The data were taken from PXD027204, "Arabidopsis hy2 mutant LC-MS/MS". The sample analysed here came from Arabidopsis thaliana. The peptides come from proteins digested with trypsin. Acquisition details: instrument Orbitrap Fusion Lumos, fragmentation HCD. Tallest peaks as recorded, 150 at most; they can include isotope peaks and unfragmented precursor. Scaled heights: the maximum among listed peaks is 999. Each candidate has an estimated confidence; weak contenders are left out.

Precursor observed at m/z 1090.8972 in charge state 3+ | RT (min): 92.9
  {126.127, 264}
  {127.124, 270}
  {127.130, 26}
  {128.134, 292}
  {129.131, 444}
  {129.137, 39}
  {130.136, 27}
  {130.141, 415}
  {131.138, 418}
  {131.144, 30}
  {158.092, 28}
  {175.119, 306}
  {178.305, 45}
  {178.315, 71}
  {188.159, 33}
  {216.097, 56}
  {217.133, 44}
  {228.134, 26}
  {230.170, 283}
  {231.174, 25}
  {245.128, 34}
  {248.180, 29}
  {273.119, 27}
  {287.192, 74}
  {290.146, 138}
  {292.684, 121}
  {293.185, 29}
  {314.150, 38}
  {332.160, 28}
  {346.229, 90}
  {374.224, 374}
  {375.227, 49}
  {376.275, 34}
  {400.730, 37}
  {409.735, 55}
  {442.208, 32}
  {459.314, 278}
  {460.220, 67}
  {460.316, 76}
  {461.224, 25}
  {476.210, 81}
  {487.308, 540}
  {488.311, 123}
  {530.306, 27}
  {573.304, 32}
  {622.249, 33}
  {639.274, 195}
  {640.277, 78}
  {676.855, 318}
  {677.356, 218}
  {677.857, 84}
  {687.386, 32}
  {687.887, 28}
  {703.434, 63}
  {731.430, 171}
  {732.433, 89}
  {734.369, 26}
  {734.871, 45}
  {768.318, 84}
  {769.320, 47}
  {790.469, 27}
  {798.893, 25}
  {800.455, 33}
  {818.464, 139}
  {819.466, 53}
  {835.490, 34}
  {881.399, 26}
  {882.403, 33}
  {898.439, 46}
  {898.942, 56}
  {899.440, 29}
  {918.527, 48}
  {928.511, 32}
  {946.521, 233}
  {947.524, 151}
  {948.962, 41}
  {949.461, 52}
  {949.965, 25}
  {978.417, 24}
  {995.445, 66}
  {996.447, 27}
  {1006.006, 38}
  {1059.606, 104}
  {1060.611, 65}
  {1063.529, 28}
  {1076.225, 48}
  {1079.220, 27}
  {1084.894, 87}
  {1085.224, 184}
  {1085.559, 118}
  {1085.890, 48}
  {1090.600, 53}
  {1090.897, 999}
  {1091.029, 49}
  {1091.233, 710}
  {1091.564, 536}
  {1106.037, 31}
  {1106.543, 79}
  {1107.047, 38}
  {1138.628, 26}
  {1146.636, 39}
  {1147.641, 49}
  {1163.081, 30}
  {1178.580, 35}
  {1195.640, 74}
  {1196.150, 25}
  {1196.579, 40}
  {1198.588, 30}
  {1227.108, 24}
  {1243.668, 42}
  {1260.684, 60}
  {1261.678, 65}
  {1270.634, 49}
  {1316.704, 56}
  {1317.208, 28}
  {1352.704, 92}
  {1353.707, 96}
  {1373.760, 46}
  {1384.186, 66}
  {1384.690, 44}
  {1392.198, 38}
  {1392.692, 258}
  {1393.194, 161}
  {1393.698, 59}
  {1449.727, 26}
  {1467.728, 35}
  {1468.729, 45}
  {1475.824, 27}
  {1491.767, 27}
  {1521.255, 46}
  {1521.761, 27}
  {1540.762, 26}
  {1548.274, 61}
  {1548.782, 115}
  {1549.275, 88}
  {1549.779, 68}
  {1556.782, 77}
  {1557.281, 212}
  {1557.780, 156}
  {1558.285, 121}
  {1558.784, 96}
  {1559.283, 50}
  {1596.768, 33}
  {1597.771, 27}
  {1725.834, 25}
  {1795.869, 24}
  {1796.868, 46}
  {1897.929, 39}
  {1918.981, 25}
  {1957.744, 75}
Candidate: [+229.1629]-GSLPFSQISNLTAQ[+0.9840]EDK[+229.1629]NIEYGEDR (45%) or [+229.1629]-GSLPFSQISN[+0.9840]LTAQEDK[+229.1629]NIEYGEDR (35%)
Source protein: Inositol-tetrakisphosphate 1-kinase 1 (ITPK1, Q9SBA5); Protein positions: 217-241; Taxon: Arabidopsis thaliana; Neutral mass: 3269.670 Da
Fragment ions (top candidate):
126.13	reporter
127.12	reporter
127.13	reporter
128.13	reporter
129.13	reporter
129.14	reporter
130.14	reporter
130.14	reporter
131.14	reporter
131.14	reporter
158.09	y1-NH3
175.12	y1
216.10	internal SQ
217.13	internal PF-CO
228.13	internal NL
230.17	whole tag
231.17	whole tag isotope
245.13	internal PF
273.12	y2-NH3
287.19	b1
290.15	y2
314.15	internal PFS-H2O
332.16	internal PFS
346.23	a2
374.22	b2
375.23	b2 isotope
459.31	a3
460.22	internal PFSQ
460.32	a3 isotope
461.22	internal PFSQ isotope
476.21	y4
487.31	b3
488.31	b3 isotope
573.30	internal PFSQI
622.25	y5-NH3
639.27	y5
640.28	y5 isotope
676.86	y9++
677.36	y9++ isotope
677.86	y9++ 2nd isotope
703.43	a5
731.43	b5
732.43	b5 isotope
734.37	y10++
734.87	y10++ isotope
768.32	y6
769.32	y6 isotope
790.47	a6
798.89	y11++
800.46	b6-H2O
818.46	b6
819.47	b6 isotope
881.40	y7
898.94	y13++
899.44	y13++ isotope
918.53	a7
928.51	b7-H2O
946.52	b7
947.52	b7 isotope
949.46	y14++
949.97	y14++ isotope
978.42	y8-NH3
995.45	y8
996.45	y8 isotope
1006.01	y15++
1059.61	b8
1060.61	b8 isotope
1084.89	p-H2O+++
1085.22	p-H2O+++ isotope
1085.56	p-H2O+++ 2nd isotope
1085.89	p-H2O+++ 3rd isotope
1090.90	p+++
1091.23	p+++ isotope
1091.56	p+++ 2nd isotope
1106.54	y17++
1107.05	y17++ isotope
1138.63	b17++
1146.64	b9
1147.64	b9 isotope
1163.08	y18++
1195.64	b18++
1196.15	b18++ isotope
1227.11	y19++
1243.67	b10-NH3
1260.68	b10
1261.68	b10 isotope
1270.63	y20++
1316.70	b20++
1317.21	b20++ isotope
1352.70	y9
1353.71	y9 isotope
1373.76	b11
1384.19	y22-NH3++
1384.69	y22-NH3++ isotope
1392.69	y22++
1393.19	y22++ isotope
1393.70	y22++ 2nd isotope
1467.73	y10
1468.73	y10 isotope
1596.77	y11
1597.77	y11 isotope
1725.83	y12
1796.87	y13
1897.93	y14
1918.98	b16